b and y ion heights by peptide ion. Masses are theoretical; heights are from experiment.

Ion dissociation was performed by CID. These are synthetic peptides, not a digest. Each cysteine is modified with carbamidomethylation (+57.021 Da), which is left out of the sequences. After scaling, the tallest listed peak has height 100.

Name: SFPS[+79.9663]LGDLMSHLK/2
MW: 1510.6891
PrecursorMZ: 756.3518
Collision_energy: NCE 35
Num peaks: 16
484.288 3 y4
590.775 100 y10^2+
612.243 2 b5
615.328 3 y5
639.302 61 y11^2+
669.264 1 b6
683.299 4 b12^2+
712.836 3 y12^2+
728.412 16 y6
843.439 2 y7
900.461 10 y8
1013.545 3 y9
1028.416 2 b9
1180.543 3 y10
1277.596 3 y11
1365.591 1 b12

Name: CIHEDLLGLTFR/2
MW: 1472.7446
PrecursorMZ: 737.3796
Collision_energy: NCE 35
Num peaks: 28
274.122 3 b2
322.187 5 y2
410.258 2 y7^2+
411.181 13 b3
423.235 15 y3
441.213 2 b7^2+
469.724 3 b8^2+
526.266 3 b9^2+
532.293 2 y9^2+
536.319 10 y4
540.224 7 b4
576.790 3 b10^2+
593.341 44 y5
600.822 100 y10^2+
650.324 3 b11^2+
655.250 10 b5
657.364 9 y11^2+
706.425 31 y6
768.334 11 b6
819.509 16 y7
881.419 20 b7
934.536 28 y8
938.440 7 b8
1051.524 13 b9
1063.578 30 y9
1152.572 3 b10
1200.637 19 y10
1299.640 3 b11

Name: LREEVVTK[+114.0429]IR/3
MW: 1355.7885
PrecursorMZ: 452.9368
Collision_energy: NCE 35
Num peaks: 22
175.119 5 y1
264.642 1 b4^2+
265.674 4 y3^2+
270.192 4 b2
288.203 41 y2
314.177 9 b5^2+
316.198 54 y4^2+
363.711 16 b6^2+
365.732 36 y5^2+
399.235 2 b3
414.235 13 b7^2+
415.266 30 y6^2+
528.278 21 b4
530.341 34 y3
535.304 21 b8^2+
591.846 5 b9^2+
622.359 12 y9^2+
627.346 83 b5
631.389 100 y4
726.414 34 b6
730.457 11 y5
827.462 5 b7

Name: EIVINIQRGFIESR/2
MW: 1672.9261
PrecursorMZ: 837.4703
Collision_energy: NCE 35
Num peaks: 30
243.134 9 b2
262.151 39 y2
342.202 17 b3
391.194 17 y3
432.738 4 y7^2+
455.286 4 b4
496.767 9 y8^2+
504.278 13 y4
553.309 17 y9^2+
569.329 13 b5
610.331 22 y10^2+
651.346 30 y5
666.873 13 y11^2+
682.413 9 b6
706.898 13 b12^2+
708.367 91 y6
716.407 26 y12^2+
750.414 13 b13^2+
772.949 100 y13^2+
810.472 57 b7
864.469 9 y7
966.573 43 b8
992.527 9 y8
1023.595 13 b9
1105.611 9 y9
1170.663 43 b10
1283.747 30 b11
1332.738 9 y11
1412.790 96 b12
1499.822 30 b13

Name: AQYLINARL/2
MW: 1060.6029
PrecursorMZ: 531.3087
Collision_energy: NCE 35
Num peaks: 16
200.103 32 b2
288.203 9 y2
359.240 8 y3
363.166 30 b3
431.761 9 y7^2+
465.761 57 b8^2+
473.283 47 y4
476.250 31 b4
495.790 4 y8^2+
586.367 49 y5
589.334 22 b5
699.451 42 y6
703.377 4 b6
774.414 4 b7
862.515 100 y7
930.516 2 b8

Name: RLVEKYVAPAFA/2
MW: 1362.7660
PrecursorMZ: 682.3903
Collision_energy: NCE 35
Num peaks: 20
237.123 7 y2
270.192 1 b2
308.160 1 y3
369.261 5 b3
405.213 35 y4
433.742 1 y8^2+
476.250 13 y5
480.287 3 b8^2+
498.303 11 b4
528.814 5 b9^2+
564.332 18 b10^2+
575.319 2 y6
626.398 12 b5
637.866 60 b11^2+
738.382 2 y7
789.462 8 b6
866.477 3 y8
888.530 37 b7
959.567 100 b8
1127.657 4 b10

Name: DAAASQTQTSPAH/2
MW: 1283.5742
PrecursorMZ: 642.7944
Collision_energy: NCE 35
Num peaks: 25
187.071 6 b2
227.114 6 y2
258.108 34 b3
324.167 96 y3
329.146 44 b4
371.180 2 y7^2+
411.199 96 y4
416.178 17 b5
435.209 2 y8^2+
478.725 9 y9^2+
512.246 64 y5
514.244 28 y10^2+
544.236 24 b6
549.762 30 y11^2+
585.281 3 y12^2+
741.353 58 y7
773.342 34 b8
869.411 24 y8
874.390 86 b9
956.443 100 y9
961.422 82 b10
1027.480 38 y10
1058.475 1 b11
1098.517 4 y11
1129.512 10 b12

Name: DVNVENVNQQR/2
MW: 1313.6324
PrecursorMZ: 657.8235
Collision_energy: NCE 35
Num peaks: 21
215.103 5 b2
303.178 19 y2
329.146 30 b3
428.214 34 b4
431.236 19 y3
444.220 1 y7^2+
493.754 2 y8^2+
545.279 78 y4
550.776 53 y9^2+
557.257 24 b5
600.310 2 y10^2+
644.347 16 y5
671.299 4 b6
758.390 58 y6
770.368 42 b7
884.411 8 b8
887.433 100 y7
986.501 16 y8
1012.469 15 b9
1100.544 6 y9
1140.528 8 b10

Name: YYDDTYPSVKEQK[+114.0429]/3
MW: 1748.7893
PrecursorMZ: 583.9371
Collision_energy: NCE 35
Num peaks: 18
261.156 4 y1
327.134 19 b2
442.161 5 b3
465.256 38 y7^2+
518.257 1 y3
546.788 12 y8^2+
557.188 4 b4
597.312 5 y9^2+
646.352 9 y4
654.825 16 y10^2+
658.235 7 b5
681.298 1 b11^2+
712.339 100 y11^2+
745.420 6 y5
793.870 12 y12^2+
821.299 8 b6
832.452 5 y6
929.505 19 y7

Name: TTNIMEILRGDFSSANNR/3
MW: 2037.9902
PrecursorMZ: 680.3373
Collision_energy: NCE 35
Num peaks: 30
203.103 2 b2
317.146 4 b3
398.191 2 y7^2+
403.205 6 y3
430.230 10 b4
474.242 6 y4
536.795 13 b9^2+
561.270 15 b5
562.266 22 y10^2+
565.305 2 b10^2+
618.808 8 y11^2+
622.819 11 b11^2+
648.306 16 y6
690.313 1 b6
696.353 10 b12^2+
739.869 38 y13^2+
783.385 3 b14^2+
795.374 10 y7
803.397 4 b7
805.391 100 y14^2+
818.904 3 b15^2+
861.933 26 y15^2+
875.925 3 b16^2+
910.401 7 y8
916.481 4 b8
918.955 84 y16^2+
967.423 14 y9
969.479 4 y17^2+
1072.582 1 b9
1244.630 2 b11

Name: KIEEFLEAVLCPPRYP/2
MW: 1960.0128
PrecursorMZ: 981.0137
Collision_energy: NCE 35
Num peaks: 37
371.229 1 b3
435.235 5 y3
480.755 1 b8^2+
500.271 4 b4
501.266 3 y8^2+
530.290 2 b9^2+
532.288 8 y4
586.832 4 b10^2+
601.305 4 y10^2+
629.341 100 y5
647.340 5 b5
666.847 2 b11^2+
715.373 2 b12^2+
731.382 1 y12^2+
760.424 11 b6
763.900 4 b13^2+
789.371 34 y6
795.903 4 y13^2+
841.950 22 b14^2+
860.424 3 y14^2+
889.467 14 b7
902.455 35 y7
916.966 9 y15^2+
923.482 55 b15^2+
960.504 16 b8
1001.524 13 y8
1059.572 23 b9
1072.561 18 y9
1172.656 31 b10
1201.603 16 y10
1314.688 11 y11
1332.687 68 b11
1429.740 3 b12
1461.756 5 y12
1590.798 3 y13
1719.841 2 y14
1832.925 3 y15

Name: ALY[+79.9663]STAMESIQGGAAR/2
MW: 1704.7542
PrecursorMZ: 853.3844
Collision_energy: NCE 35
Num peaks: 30
246.156 2 y2
317.193 3 y3
374.215 7 y4
428.158 24 b3
431.236 39 y5
510.251 1 y10^2+
515.190 8 b4
545.769 2 y11^2+
559.295 52 y6
596.293 2 y12^2+
616.238 8 b5
672.379 25 y7
687.275 23 b6
759.411 100 y8
761.324 17 y14^2+
818.315 26 b7
888.453 66 y9
947.358 30 b8
1019.494 76 y10
1034.390 10 b9
1090.531 36 y11
1147.474 10 b10
1191.579 20 y12
1275.533 24 b11
1278.611 26 y13
1332.554 4 b12
1389.576 3 b13
1460.613 8 b14
1521.640 2 y14
1531.650 8 b15